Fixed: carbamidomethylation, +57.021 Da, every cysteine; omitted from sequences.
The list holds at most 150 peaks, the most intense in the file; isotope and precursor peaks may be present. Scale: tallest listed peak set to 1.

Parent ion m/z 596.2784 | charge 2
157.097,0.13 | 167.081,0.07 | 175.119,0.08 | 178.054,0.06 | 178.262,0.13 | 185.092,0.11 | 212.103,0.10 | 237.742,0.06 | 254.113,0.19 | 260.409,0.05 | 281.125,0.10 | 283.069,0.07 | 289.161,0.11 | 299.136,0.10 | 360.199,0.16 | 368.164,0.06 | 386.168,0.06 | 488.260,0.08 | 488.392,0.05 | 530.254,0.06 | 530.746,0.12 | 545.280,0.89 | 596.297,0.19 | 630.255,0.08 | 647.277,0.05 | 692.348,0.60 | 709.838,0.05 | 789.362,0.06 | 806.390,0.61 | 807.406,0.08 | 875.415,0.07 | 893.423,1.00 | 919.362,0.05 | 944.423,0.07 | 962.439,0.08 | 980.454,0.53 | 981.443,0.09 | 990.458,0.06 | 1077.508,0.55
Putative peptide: GGPSSNFGQANR
Confidence: confident
Alternatives: none found
Formula: C48H74N18O18 | Calculated mass: 1190.5428 Da | Precursor error: -0.5 ppm | Backbone bonds with an ion: 10 of 11 | Protein match: LD23647p (Dmel\CG5787, Q9VK59) | Precursor neutral mass: 1190.542 Da | Order taken from the database: none
Matched peaks:
893.423: y8
545.280: y5
806.390: y7
692.348: y6
1077.508: y10
980.454: y9
360.199: y3
157.097: int(PS-CO)
530.746: y10-NH3²⁺
185.092: int(PS)
289.161: y2
299.136: b4
212.103: b3
281.125: b4-H2O
962.439: y9-H2O
488.260: y4
630.255: b7-NH3
175.119: y1
167.081: int(PS-H2O)
875.415: y8-H2O
789.362: y7-NH3
530.254: y10-H2O²⁺
386.168: b5
647.277: b7

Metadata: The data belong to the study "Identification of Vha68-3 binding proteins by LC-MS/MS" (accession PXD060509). Derived from Drosophila melanogaster. HA-tag immunoprecipitation from transfected S2 cells; SDS-PAGE, in-gel trypsin digestion, StageTip desalting; Easy-nLC 1200 C18 nanoLC, Orbitrap Fusion Lumos DDA with HCD; label-free quantification. Conditions of this sample: strain: S2 cell line; material: cells; extract: anti-HA immunoprecipitate, in-gel digest. Proteins were subjected to digestion with trypsin. Spectra from Orbitrap Fusion Lumos. Where isotope peaks gave a fragment's charge, it was converted to its singly charged m/z.